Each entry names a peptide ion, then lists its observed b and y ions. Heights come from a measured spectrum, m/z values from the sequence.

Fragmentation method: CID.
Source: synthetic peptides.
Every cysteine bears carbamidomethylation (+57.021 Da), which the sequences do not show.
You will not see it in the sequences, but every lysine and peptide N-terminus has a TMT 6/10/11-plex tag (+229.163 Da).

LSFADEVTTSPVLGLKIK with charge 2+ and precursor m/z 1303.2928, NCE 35
376.276(3) (y1)
430.286(7) (b2)
489.360(7) (y2)
577.355(6) (b3)
648.392(10) (b4)
706.984(2) (y9++)
763.419(77) (b5)
808.032(4) (y11++)
846.618(29) (y3)
857.566(6) (y12++)
892.461(40) (b6)
922.087(23) (y13++)
959.702(11) (y4)
979.601(7) (y14++)
991.530(61) (b7)
1015.119(7) (y15++)
1016.723(53) (y5)
1059.117(30) (b16++)
1088.653(7) (y16++)
1092.578(26) (b8)
1115.659(33) (b17++)
1129.807(29) (y6)
1132.169(22) (y17++)
1193.625(16) (b9)
1228.876(4) (y7)
1280.657(35) (b10)
1325.928(100) (y8)
1377.710(1) (b11)
1412.960(65) (y9)
1476.778(23) (b12)
1514.008(38) (y10)
1589.862(28) (b13)
1615.056(78) (y11)
1646.884(7) (b14)
1714.124(30) (y12)
1759.968(11) (b15)
1843.167(65) (y13)
1958.194(11) (y14)

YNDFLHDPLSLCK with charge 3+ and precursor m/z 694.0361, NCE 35
376.276(16) (y1)
473.783(25) (y6++)
510.261(20) (b6++)
536.306(48) (y2)
599.826(16) (y8++)
616.301(18) (b8++)
622.303(32) (b3)
649.390(27) (y3)
672.843(70) (b9++)
736.422(50) (y4)
769.372(14) (b4)
772.901(5) (b11++)
844.437(2) (y12++)
849.507(7) (y5)
852.916(9) (b12++)
882.456(57) (b5)
946.559(100) (y6)
1019.515(11) (b6)
1061.586(20) (y7)
1134.542(20) (b7)
1231.594(2) (b8)

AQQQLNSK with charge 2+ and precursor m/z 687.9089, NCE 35
301.207(25) (b1)
376.276(100) (y1)
409.750(4) (y5++)
429.266(54) (b2)
463.308(96) (y2)
473.780(29) (y6++)
537.809(8) (y7++)
557.324(54) (b3)
577.351(38) (y3)
798.467(33) (b5)
818.493(25) (y5)
912.510(46) (b6)
946.552(29) (y6)
999.542(42) (b7)
1074.610(21) (y7)

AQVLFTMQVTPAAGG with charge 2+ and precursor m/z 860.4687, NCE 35
301.207(2) (b1)
372.188(56) (y5)
429.266(4) (b2)
473.235(44) (y6)
528.334(10) (b3)
572.304(8) (y7)
641.418(12) (b4)
700.362(29) (y8)
788.487(33) (b5)
831.403(31) (y9)
889.534(10) (b6)
932.451(15) (y10)
1020.575(29) (b7)
1079.519(12) (y11)
1148.634(15) (b8)
1192.603(2) (y12)
1247.702(73) (b9)
1348.750(100) (b10)
1419.730(2) (y14)

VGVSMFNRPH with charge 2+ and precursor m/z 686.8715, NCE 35
253.130(6) (y2)
329.239(17) (b1)
386.260(13) (b2)
401.195(2) (y6++)
409.231(3) (y3)
485.328(23) (b3)
494.245(2) (y8++)
522.756(1) (y9++)
523.274(5) (y4)
560.810(100) (b8++)
572.361(15) (b4)
609.337(12) (b9++)
670.342(23) (y5)
703.401(18) (b5)
801.382(12) (y6)
850.469(16) (b6)
888.414(28) (y7)
964.512(14) (b7)
987.483(7) (y8)
1044.504(37) (y9)
1120.614(12) (b8)
1217.666(28) (b9)

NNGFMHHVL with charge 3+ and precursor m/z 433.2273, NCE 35
132.102(4) (y1)
231.170(10) (y2)
253.148(4) (y4++)
318.668(24) (y5++)
344.213(10) (b1)
368.229(10) (y3)
392.202(6) (y6++)
420.713(12) (y7++)
458.256(8) (b2)
465.726(6) (b6++)
505.288(92) (y4)
515.278(51) (b3)
534.256(92) (b7++)
583.790(100) (b8++)
636.329(33) (y5)
662.346(22) (b4)
783.397(4) (y6)
793.386(4) (b5)
930.445(6) (b6)

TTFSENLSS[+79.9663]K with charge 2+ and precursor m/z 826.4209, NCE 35
331.218(17) (b1)
376.276(100) (y1)
429.220(3) (y5++)
432.266(21) (b2)
537.258(3) (y7++)
543.274(9) (y2)
579.334(36) (b3)
630.306(10) (y3)
661.316(3) (y9++)
666.366(22) (b4)
743.390(20) (y4)
795.409(94) (b5)
857.433(20) (y5)
909.452(24) (b6)
1022.536(62) (b7)
1073.508(27) (y7)
1109.568(24) (b8)
1220.576(9) (y8)
1276.566(3) (b9)
1321.624(9) (y9)

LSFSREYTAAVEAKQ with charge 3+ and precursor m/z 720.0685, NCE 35
343.254(9) (b1)
402.245(3) (y5++)
410.748(12) (b5++)
430.286(7) (b2)
475.269(10) (b6++)
504.334(26) (y2)
556.801(10) (b7++)
575.371(57) (y3)
577.355(10) (b3)
607.324(12) (b8++)
642.843(48) (b9++)
664.387(22) (b4)
669.859(3) (y10++)
678.361(93) (b10++)
704.414(52) (y4)
727.896(40) (b11++)
747.909(3) (y11++)
791.425(9) (y12++)
792.417(100) (b12++)
803.482(36) (y5)
827.936(40) (b13++)
864.960(12) (y13++)
874.520(24) (y6)
908.476(64) (y14++)
945.557(14) (y7)
949.530(2) (b6)
1006.565(14) (b14++)
1046.604(7) (y8)
1112.594(3) (b7)
1209.668(5) (y9)
1213.641(2) (b8)
1284.679(3) (b9)
1338.710(7) (y10)
1355.716(7) (b10)
1454.784(5) (b11)
1583.827(3) (b12)
1654.864(2) (b13)

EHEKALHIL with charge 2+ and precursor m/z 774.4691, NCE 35
359.213(4) (b1)
382.245(4) (y3)
491.790(1) (b4++)
496.272(2) (b2)
527.308(6) (b5++)
566.366(1) (y5)
583.850(17) (b6++)
595.366(3) (y8++)
625.314(5) (b3)
652.380(100) (b7++)
708.922(63) (b8++)
923.624(3) (y6)
982.572(3) (b4)
1052.667(2) (y7)
1053.609(5) (b5)
1166.693(9) (b6)
1189.725(4) (y8)

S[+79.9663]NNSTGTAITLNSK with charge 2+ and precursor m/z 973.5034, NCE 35
376.276(100) (y1)
397.169(12) (b1)
463.308(30) (y2)
488.305(5) (y7++)
511.211(40) (b2)
567.340(3) (y9++)
577.351(34) (y3)
617.864(6) (y10++)
625.254(19) (b3)
661.380(4) (y11++)
690.435(23) (y4)
712.286(16) (b4)
718.401(8) (y12++)
775.423(9) (y13++)
791.482(81) (y5)
813.334(6) (b5)
870.356(36) (b6)
904.567(48) (y6)
975.604(3) (y7)
1042.440(5) (b8)
1076.651(21) (y8)
1133.673(35) (y9)
1155.524(25) (b9)
1234.720(16) (y10)
1256.572(4) (b10)
1321.752(12) (y11)
1369.656(4) (b11)
1435.795(8) (y12)
1483.699(12) (b12)
1549.838(13) (y13)
1570.731(9) (b13)

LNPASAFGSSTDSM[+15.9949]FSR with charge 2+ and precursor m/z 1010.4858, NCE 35
343.254(15) (b1)
409.219(3) (y3)
457.297(45) (b2)
473.700(4) (y8++)
517.216(1) (y9++)
545.727(2) (y10++)
554.350(6) (b3)
556.255(2) (y4)
619.261(1) (y11++)
625.387(18) (b4)
643.287(42) (y5)
698.296(1) (y13++)
712.419(16) (b5)
733.814(3) (y14++)
758.314(3) (y6)
782.341(3) (y15++)
783.456(25) (b6)
839.362(3) (y16++)
859.361(4) (y7)
930.525(29) (b7)
946.393(33) (y8)
987.546(15) (b8)
1033.426(4) (y9)
1074.578(11) (b9)
1090.447(13) (y10)
1161.610(6) (b10)
1237.515(15) (y11)
1262.658(5) (b11)
1308.552(8) (y12)
1377.685(100) (b12)
1395.584(10) (y13)
1464.717(5) (b13)
1466.622(3) (y14)
1563.674(27) (y15)
1611.752(2) (b14)
1677.717(14) (y16)
1758.821(1) (b15)
1845.853(3) (b16)

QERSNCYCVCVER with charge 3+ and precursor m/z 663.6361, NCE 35
304.162(3) (y2)
322.190(7) (b3++)
331.668(2) (y5++)
358.229(6) (b1)
365.706(3) (b4++)
403.230(5) (y3)
411.683(2) (y6++)
422.727(4) (b5++)
487.271(17) (b2)
502.743(10) (b6++)
563.261(20) (y4)
573.230(3) (y8++)
584.274(17) (b7++)
630.252(5) (y9++)
643.372(11) (b3)
673.768(2) (y10++)
713.824(22) (b9++)
751.818(23) (y11++)
793.839(36) (b10++)
816.340(9) (y12++)
822.360(28) (y6)
843.373(26) (b11++)
844.447(9) (b5)
907.895(100) (b12++)
985.423(12) (y7)
1004.478(1) (b6)
1145.454(3) (y8)
1167.541(2) (b7)
1259.497(2) (y9)
1346.529(3) (y10)
1426.641(2) (b9)